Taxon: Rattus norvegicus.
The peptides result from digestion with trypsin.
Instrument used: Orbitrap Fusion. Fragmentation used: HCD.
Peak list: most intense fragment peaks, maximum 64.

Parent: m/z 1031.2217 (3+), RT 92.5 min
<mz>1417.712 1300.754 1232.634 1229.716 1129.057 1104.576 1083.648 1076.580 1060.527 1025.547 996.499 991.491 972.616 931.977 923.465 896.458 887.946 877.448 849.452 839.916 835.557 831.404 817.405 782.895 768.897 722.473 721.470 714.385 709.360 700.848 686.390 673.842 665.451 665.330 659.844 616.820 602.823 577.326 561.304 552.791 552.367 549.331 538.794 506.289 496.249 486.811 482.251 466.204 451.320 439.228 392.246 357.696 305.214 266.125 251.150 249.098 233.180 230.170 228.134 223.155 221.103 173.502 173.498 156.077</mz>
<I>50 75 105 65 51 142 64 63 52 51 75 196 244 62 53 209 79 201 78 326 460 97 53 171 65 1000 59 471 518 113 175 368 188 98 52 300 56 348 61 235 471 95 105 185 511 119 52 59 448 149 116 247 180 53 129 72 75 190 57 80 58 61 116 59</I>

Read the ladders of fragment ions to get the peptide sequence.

For the precursor at m/z 1031.2217 in charge state 3+, the neutral mass is 3090.643 Da.

Starting from water plus a proton (19.018), the y series reads from the C-terminus:
y1 451.320: +432.302 = K(+304.21)
y2 552.367: +101.047 = T
y3 665.451: +113.084 = L/I
y4 722.473: +57.022 = G
y5 835.557: +113.084 = L/I
y6 972.616: +137.059 = H
y8 1229.716: +257.100 = possibly A + W, or C(+57.02) + P, or E + Q
y9 1300.754: +71.038 = A
What remains between the final y ion and the whole peptide (MH+)? 1790.90 = a gap, left open

b ladder as read from the N-terminus, with a proton (1.007) as the base:
b1 392.246: +391.239 = S with the terminal +304.21
b2 506.289: +114.043 = N
b3 577.326: +71.037 = A
b4 714.385: +137.059 = H
b5 877.448: +163.063 = Y
b6 991.491: +114.043 = N
b7 1104.576: +113.085 = L/I
b8 1232.634: +128.058 = Q
b10 1417.712: +185.078 = possibly A + N, or G + Q

Across the two ladders, b 1417.712 to the complement of y 1300.754: 374.19 = a gap, left open

Together the steps give (+304.21)-SNAHYNLQ{185.078}{374.19}A{257.100}HLGLTK(+304.21), with each open stretch written as its mass. Leu and Ile weigh the same, so both are written L.

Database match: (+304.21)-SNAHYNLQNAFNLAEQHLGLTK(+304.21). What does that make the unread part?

185.078 Da is NA, whose residues add up to 185.080.
374.19 Da is FNL, whose residues add up to 374.195.
257.100 Da is EQ, whose residues add up to 257.101.
Peptide mass: 3090.650 Da (calculated).

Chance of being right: 0.99
Peak labels:
ion	m/z
y4	722.473
b10^2+	709.360
b6^2+	496.249
y2	552.367
b4	714.385
y5	835.557
y1	451.320
b9^2+	673.842
b3	577.326
b12^2+	839.916
b8^2+	616.820
b4^2+	357.696
y6	972.616
b7^2+	552.791
b13^2+	896.458
b5	877.448
b6	991.491
y3	665.451
b2	506.289
tag ion	305.214
a4	686.390
b11^2+	782.895
b5^2+	439.228
b7	1104.576
int. HL	251.150
y6^2+	486.811
b1	392.246
b10-NH3^2+	700.848
b8	1232.634
b9-NH3^2+	665.330
b12-NH3^2+	831.404
a3	549.331
int. HL-CO	223.155
b13-NH3^2+	887.946
a5	849.452
y9	1300.754
b15^2+	996.499
y8	1229.716
y7-NH3	1083.648
a7	1076.580
b14^2+	931.977
int. AEQH	466.204
int. NL	228.134
b14-NH3^2+	923.465
int. QH	266.125
b16^2+	1060.527
precursor-NH3^3+	1025.547
b17^2+	1129.057
b10	1417.712